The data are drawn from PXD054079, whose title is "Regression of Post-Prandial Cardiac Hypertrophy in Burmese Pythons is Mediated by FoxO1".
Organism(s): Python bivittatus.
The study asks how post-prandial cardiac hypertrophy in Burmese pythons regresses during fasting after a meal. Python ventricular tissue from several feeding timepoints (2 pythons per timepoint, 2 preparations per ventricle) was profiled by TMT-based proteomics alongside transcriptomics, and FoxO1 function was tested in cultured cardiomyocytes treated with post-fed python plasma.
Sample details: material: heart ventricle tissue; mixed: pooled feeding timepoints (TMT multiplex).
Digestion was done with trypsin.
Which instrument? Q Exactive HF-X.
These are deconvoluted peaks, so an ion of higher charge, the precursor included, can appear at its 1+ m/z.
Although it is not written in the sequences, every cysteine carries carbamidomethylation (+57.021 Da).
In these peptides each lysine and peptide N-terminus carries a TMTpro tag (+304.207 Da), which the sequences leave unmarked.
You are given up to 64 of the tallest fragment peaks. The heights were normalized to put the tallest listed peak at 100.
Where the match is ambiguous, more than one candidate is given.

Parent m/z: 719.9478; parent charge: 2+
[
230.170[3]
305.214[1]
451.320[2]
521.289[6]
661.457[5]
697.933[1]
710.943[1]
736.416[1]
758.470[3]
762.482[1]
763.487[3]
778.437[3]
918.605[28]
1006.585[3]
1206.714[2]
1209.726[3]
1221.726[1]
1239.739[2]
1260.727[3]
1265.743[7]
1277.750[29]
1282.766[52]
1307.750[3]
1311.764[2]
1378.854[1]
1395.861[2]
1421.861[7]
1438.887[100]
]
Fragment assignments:
- 451.320: y(1) +K
- 661.457: y(3) +PL
- 918.605: y(5) +TR
- 521.289: b(2) +TD
- 778.437: b(4) +TR
- 710.943: precursor-H2O++
- 1438.887: precursor
- 305.214: whole tag
Peptide: TDTRPLK
Posterior probability: 99%
PTMs: only the fixed ones
Elemental formula: C51[13C]14H113N13[15N]4O18
Precursor mass error: +0.7 ppm
Share of listed intensity explained: 53%
Precursor neutral mass: 1437.881 Da
Order taken from the database: T1-D2, T3-R4, P5-L6